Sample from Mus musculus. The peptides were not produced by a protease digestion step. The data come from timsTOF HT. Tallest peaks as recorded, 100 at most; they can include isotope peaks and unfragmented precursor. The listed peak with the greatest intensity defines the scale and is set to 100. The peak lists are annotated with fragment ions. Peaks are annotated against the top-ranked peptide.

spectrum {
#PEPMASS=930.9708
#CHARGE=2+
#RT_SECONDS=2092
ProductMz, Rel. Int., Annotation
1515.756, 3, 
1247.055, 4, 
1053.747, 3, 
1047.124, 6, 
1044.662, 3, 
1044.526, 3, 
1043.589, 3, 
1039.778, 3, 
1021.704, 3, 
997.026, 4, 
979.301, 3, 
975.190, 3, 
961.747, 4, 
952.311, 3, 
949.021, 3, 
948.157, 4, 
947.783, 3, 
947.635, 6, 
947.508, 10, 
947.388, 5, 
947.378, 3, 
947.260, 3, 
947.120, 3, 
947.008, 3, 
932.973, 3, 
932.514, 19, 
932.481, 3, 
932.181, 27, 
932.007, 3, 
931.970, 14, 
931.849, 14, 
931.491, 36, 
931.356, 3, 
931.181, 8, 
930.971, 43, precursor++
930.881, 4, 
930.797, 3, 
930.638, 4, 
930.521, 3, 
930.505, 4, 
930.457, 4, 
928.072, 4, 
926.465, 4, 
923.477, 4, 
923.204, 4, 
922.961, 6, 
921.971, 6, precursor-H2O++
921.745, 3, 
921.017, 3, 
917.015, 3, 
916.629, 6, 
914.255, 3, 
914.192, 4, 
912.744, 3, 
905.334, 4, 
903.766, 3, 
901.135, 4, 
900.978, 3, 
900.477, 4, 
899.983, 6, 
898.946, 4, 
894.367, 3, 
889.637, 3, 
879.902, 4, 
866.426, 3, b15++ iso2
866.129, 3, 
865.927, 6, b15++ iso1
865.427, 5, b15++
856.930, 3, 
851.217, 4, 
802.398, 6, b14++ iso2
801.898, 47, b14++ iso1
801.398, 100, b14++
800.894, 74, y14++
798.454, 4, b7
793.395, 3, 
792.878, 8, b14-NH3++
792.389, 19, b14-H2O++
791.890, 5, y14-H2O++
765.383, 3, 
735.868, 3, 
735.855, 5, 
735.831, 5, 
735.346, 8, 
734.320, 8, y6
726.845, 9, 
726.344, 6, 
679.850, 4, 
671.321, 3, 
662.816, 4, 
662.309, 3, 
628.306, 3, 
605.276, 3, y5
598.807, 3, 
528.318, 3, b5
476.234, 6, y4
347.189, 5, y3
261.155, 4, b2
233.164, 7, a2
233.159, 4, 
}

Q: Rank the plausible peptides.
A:
1. FIPGLNRSLEEEESQL (0.99)

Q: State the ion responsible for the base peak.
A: Ion b14++ is the peak at m/z 801.398: the first 14 residues (FIPGLNRSLEEEES), charge 2+.

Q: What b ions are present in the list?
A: b2, b5, b7, b14 and b15.

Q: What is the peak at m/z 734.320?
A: m/z: 734.320 | Ion: y6 | Description: the last 6 residues (EEESQL), charge 1+